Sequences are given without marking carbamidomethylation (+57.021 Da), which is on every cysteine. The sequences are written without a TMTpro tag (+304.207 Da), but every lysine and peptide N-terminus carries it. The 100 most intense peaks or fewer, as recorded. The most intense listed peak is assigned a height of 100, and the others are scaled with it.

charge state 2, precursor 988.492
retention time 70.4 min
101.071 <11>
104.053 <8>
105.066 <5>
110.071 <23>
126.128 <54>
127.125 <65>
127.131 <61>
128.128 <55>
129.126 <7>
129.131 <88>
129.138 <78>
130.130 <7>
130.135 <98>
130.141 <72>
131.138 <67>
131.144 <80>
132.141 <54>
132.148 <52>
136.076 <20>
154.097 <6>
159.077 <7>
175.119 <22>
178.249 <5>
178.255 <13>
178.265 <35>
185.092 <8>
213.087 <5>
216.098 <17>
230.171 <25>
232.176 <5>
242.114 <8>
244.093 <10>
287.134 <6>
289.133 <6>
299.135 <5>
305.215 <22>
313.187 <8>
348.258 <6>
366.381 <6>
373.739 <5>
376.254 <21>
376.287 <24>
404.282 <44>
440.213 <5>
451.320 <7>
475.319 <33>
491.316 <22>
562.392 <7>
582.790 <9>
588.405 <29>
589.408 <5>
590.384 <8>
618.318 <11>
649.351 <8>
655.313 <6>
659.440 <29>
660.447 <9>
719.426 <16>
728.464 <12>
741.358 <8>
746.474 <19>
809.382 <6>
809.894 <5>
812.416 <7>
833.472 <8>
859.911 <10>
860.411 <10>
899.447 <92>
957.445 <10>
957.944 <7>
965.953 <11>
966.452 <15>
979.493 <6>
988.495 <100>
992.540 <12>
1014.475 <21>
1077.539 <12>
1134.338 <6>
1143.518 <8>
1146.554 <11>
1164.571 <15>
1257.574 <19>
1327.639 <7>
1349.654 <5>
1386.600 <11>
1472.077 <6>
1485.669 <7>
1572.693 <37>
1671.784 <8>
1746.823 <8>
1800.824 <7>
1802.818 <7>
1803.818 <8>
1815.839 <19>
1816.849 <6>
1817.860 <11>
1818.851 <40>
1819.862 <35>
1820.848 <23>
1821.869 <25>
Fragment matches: y1 +R (175.119), y5 (649.351), y6 +Y (812.416), y7 +S (899.447), y8 +D (1014.475), y9 +E (1143.518), y11 +EN (1386.600), y12 +V (1485.669), y13 +S (1572.693), b1 +V (404.282), b2 +S (491.316), b3 +V (590.384), b4 +E (719.426), b5 +N (833.472), b7 +ED (1077.539), b8 +S (1164.571), b9 +Y (1327.639), y2-NH3 (289.133), b8-H2O (1146.554), a1 (376.287), a3 (562.392), prec-H2O 2+ (979.493), prec 2+ (988.495), immonium M (104.053), immonium Y (136.076), intact tag (305.215), reporter (126.128), reporter (127.125), reporter (127.131), reporter (128.128), reporter (129.126), reporter (129.131), reporter (129.138), reporter (130.130), reporter (130.135), reporter (130.141), reporter (131.138), reporter (131.144), reporter (132.141), reporter (132.148)
What it could be: {"VSVENEDSYMLVMR": 0.99}
Elemental formula: C78[13C]7H139N19[15N]2O28S2
Share of listed intensity explained: 65%
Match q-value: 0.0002
Source protein: Phosphatidylinositol 5-phosphate 4-kinase type-2 gamma (Pip4k2c, Q91XU3)
Precursor neutral mass: 1974.969 Da
Residues the ladder does not order: M10-M13

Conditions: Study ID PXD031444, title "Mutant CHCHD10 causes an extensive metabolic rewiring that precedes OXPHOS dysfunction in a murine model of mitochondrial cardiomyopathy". Derived from Mus musculus. The sample: material: heart. The digest was prepared with trypsin. The peptide ions were fragmented by HCD; the mass spectrometer was Orbitrap Fusion Lumos.